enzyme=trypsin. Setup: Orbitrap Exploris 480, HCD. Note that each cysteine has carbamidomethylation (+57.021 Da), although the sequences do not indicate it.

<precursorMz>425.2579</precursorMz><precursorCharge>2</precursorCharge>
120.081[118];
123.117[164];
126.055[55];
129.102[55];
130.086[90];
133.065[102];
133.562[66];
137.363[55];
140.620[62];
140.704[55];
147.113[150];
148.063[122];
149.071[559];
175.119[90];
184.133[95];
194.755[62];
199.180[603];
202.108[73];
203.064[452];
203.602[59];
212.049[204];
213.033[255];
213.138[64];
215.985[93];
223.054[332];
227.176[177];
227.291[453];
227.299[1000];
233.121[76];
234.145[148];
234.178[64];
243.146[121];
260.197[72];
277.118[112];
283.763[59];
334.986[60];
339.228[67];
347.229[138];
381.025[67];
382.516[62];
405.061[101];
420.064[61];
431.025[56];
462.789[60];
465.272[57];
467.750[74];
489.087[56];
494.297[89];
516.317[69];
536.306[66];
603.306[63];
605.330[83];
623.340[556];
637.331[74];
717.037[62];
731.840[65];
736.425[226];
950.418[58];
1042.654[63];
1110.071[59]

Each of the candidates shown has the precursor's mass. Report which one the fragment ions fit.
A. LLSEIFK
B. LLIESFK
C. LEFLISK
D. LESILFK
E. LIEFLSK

Option E.

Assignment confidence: confident, 99%
Peak identities:
120.081: immonium F
129.102: y1-H2O
130.086: y1-NH3
147.113: y1
199.180: a2
227.176: b2
234.145: y2
347.229: y3
494.297: y4
605.330: y5-H2O
623.340: y5
736.425: y6